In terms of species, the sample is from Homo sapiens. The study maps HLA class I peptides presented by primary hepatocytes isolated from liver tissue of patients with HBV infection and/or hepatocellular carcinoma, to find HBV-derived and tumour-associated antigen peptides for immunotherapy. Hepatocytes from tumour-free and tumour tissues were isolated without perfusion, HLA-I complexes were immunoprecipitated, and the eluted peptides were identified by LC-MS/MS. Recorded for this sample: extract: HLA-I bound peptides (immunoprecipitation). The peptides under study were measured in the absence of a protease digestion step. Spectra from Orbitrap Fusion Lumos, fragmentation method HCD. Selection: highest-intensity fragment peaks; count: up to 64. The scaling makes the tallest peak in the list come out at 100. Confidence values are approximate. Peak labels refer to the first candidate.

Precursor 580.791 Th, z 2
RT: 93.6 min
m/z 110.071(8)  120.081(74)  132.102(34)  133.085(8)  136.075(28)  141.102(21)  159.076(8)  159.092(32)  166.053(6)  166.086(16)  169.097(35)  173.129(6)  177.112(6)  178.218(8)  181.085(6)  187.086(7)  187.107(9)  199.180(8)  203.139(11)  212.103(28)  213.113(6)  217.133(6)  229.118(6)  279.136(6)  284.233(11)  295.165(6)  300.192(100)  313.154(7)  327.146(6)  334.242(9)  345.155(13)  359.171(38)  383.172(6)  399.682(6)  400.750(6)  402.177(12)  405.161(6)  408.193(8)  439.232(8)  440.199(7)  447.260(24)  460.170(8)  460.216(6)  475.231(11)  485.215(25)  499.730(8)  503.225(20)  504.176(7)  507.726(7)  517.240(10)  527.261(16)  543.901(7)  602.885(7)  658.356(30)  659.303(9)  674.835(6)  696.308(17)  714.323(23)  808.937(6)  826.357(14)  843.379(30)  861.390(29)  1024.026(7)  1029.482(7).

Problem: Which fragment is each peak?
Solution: 132.102 = y_1 | 203.139 = y_2 | 300.192 = y_3 | 447.260 = y_4 | 658.356 = y_6 | 159.076 = b_2 | 345.155 = b_3 | 402.177 = b_4 | 503.225 = b_5 | 714.323 = b_7 | 861.390 = b_8 | 1029.482 = b_10 | 327.146 = b_3-18 | 485.215 = b_5-18 | 696.308 = b_7-18 | 843.379 = b_8-18 | 475.231 = a_5 | 141.102 = internal PA-28 | 169.097 = internal PA | 212.103 = internal PN | 359.171 = internal PNF | 460.216 = internal TPNF | 527.261 = internal PNFPA | 120.081 = F immonium | 159.092 = W immonium

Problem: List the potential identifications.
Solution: TGWGTPNFPAL (almost certain, 99%)

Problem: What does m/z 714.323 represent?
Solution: The peak at m/z 714.323 comes from b_7, that is, the first 7 residues (TGWGTPN), charge 1+.

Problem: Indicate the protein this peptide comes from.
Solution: Tripeptidyl-peptidase 1 (TPP1, O14773), residues 546 to 556.

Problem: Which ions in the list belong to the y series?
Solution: y1, y2, y3, y4 and y6.

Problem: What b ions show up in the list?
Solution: b2, b3, b4, b5, b7, b8 and b10.